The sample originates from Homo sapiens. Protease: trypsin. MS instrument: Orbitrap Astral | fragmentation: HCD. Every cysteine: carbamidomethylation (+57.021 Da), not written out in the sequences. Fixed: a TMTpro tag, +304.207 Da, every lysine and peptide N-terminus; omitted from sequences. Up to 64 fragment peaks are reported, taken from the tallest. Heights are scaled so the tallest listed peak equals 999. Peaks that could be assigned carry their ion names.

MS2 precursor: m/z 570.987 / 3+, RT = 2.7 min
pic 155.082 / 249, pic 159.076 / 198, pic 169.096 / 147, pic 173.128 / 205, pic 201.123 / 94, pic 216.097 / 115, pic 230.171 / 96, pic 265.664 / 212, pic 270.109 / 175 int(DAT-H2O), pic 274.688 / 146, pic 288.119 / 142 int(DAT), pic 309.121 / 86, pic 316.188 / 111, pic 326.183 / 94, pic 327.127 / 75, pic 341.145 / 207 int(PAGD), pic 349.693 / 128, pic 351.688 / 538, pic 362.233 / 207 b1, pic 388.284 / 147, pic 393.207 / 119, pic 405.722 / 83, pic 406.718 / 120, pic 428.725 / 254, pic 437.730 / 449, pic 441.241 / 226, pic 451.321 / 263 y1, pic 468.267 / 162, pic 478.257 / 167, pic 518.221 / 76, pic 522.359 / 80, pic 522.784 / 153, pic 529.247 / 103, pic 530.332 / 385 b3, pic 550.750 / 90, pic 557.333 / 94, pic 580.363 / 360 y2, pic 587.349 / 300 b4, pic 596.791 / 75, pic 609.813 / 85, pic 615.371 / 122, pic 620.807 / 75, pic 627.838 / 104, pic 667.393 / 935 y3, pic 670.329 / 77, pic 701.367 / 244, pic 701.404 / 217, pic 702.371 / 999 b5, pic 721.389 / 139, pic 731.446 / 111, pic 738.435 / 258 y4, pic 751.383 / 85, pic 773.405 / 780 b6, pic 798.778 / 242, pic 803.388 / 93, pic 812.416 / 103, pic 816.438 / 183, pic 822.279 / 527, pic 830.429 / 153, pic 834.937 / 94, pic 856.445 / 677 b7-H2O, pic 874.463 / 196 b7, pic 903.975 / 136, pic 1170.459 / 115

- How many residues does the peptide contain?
  12 residues in total.

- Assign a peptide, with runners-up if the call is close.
  GPAGDATVASEK (99%)

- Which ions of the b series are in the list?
  b1, b3, b4, b5, b6 and b7.